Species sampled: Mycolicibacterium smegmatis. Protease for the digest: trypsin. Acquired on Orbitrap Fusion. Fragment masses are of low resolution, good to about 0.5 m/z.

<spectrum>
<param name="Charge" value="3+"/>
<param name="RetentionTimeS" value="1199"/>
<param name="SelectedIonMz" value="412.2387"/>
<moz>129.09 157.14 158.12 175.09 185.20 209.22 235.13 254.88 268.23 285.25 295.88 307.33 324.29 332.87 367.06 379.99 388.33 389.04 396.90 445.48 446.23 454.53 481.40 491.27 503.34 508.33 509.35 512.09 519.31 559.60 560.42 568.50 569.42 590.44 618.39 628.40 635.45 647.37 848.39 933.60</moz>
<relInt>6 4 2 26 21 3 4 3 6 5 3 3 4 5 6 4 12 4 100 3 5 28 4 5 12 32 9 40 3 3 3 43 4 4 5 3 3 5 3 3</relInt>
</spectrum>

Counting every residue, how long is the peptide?
Residue count: 10.

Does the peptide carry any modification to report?
No reportable modification.

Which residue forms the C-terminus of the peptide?
Arginine (R).

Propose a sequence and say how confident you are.
- VLDDKRPHVR (99%)

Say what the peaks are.
y6 2+ at 396.90, y9 2+ at 568.50, y8 2+ at 512.09, y4 at 508.33, y7 2+ at 454.53, y1 at 175.09, a2 at 185.20, y4 isotope at 509.35, y4-NH3 at 491.27, y5 2+ at 332.87, y1-H2O at 157.14, b8 2+ at 481.40, y4 2+ at 254.88

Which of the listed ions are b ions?
b8.

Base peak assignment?
The peak at m/z 396.90 is assigned to y6 2+, which represents the last 6 residues (KRPHVR), charge 2+.

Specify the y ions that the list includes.
y1, y4, y5, y6, y7, y8 and y9.

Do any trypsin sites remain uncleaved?
The missed-cleavage count is 1, with no cut after K5.